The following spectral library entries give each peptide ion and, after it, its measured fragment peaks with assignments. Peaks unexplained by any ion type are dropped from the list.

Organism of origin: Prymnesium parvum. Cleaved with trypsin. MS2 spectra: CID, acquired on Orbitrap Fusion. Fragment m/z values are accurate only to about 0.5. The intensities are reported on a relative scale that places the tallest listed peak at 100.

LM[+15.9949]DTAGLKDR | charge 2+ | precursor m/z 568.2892
559.2  100 (precursor-H2O^2) | 760.4  39 (y7) | 588.3  36 (y5) | 875.7  29 (y8)
376.2  28 (b3) | 961.3  24 (b9) | 659.4  20 (y6) | 418.2  19 (y3)
531.4  10 (y4) | 358.1  10 (b3-H2O) | 548.1  9 (b5) | 718.4  9 (b7)
459.2  8 (b4-H2O)
Estimated confidence: 99%

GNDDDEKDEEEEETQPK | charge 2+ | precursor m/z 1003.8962
731.3  100 (y6) | 1490.6  60 (y12) | 860.5  57 (y7) | 1361.7  48 (y11)
1233.5  43 (y10) | 1276.5  38 (b11) | 1763.7  38 (b15) | 1746.7  27 (b15-NH3)
803.5  23 (y13^2) | 1635.5  23 (b14) | 1472.7  21 (y12-H2O) | 1118.3  21 (y9)
602.5  19 (y5) | 1605.6  19 (y13)
Estimated confidence: 99%

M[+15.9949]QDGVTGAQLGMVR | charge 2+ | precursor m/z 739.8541
932.6  100 (y9) | 831.5  47 (y8) | 547.2  37 (b5) | 462.2  34 (y4)
933.6  32 (y9+i) | 575.4  27 (y5) | 1088.6  24 (y11) | 703.4  23 (y6)
1203.7  23 (y12) | 730.9  23 (precursor-H2O^2) | 1017.5  21 (b10) | 519.2  16 (a5)
276.2  12 (b2) | 832.4  11 (y8+i) | 391.2  11 (b3) | 274.2  11 (y2)
405.3  9 (y3) | 774.4  9 (y7) | 776.3  8 (b8) | 648.4  7 (b6)
463.3  6 (y4+i) | 448.2  6 (b4) | 1304.6  6 (b13) | 630.3  6 (b6-H2O)
576.3  5 (y5+i) | 705.3  5 (b7) | 704.3  4 (y6+i) | 777.3  4 (b8+i)
548.1  4 (b5+i) | 1018.5  4 (b10+i) | 758.4  4 (b8-H2O) | 259.1  4 (b2-NH3)
Estimated confidence: 99%

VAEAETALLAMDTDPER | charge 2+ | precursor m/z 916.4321
934.4  100 (y8) | 969.5  79 (b10) | 732.4  71 (y6) | 863.4  65 (y7)
1047.6  57 (y9) | 907.3  55 (precursor-H2O^2) | 401.2  51 (y3) | 1431.7  49 (b14)
1316.7  43 (b13) | 1100.5  38 (b11) | 1160.3  38 (y10) | 666.9  32 (y12^2)
1288.7  32 (a13)
Estimated confidence: 99%

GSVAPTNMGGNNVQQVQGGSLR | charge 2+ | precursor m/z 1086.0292
929.1  100 (y18^2) | 617.4  37 (y6) | 972.6  30 (y9) | 844.5  25 (y8)
1413.8  25 (y14) | 964.5  23 (y19^2) | 716.4  22 (y7) | 489.4  21 (y5)
1856.8  21 (y18) | 1071.4  10 (y10) | 1414.8  10 (y14+i) | 618.3  9 (y6+i)
1356.7  8 (y13) | 1199.5  8 (b13) | 1185.5  7 (y11) | 741.3  7 (b8-NH3)
1554.7  7 (b16) | 1555.8  7 (b16+i) | 1182.6  6 (b13-NH3) | 969.4  6 (b11-NH3)
1682.8  5 (b17) | 1996.9  5 (b21) | 758.4  5 (b8) | 717.4  5 (y7+i)
1658.8  5 (y16) | 1545.7  4 (y15+i) | 845.5  4 (y8+i) | 973.5  4 (y9+i)
1884.9  4 (b20+i) | 1544.7  4 (y15) | 1327.4  4 (b14) | 1883.9  4 (b20)
1438.6  4 (b15-NH3) | 1186.6  4 (y11+i) | 1396.7  4 (y14-NH3)
Estimated confidence: 99%

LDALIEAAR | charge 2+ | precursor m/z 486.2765
559.4  100 (y5) | 446.3  77 (y4) | 477.3  64 (precursor-H2O^2) | 413.3  50 (b4)
743.5  37 (y7) | 229.1  30 (b2) | 526.3  28 (b5) | 300.2  22 (b3)
672.5  20 (y6) | 317.3  15 (y3) | 395.3  12 (b4-H2O) | 175.1  12 (y1)
655.4  10 (b6) | 246.2  8 (y2) | 201.2  7 (a2) | 797.5  7 (b8)
498.4  6 (a5) | 858.5  6 (y8)
Estimated confidence: 99%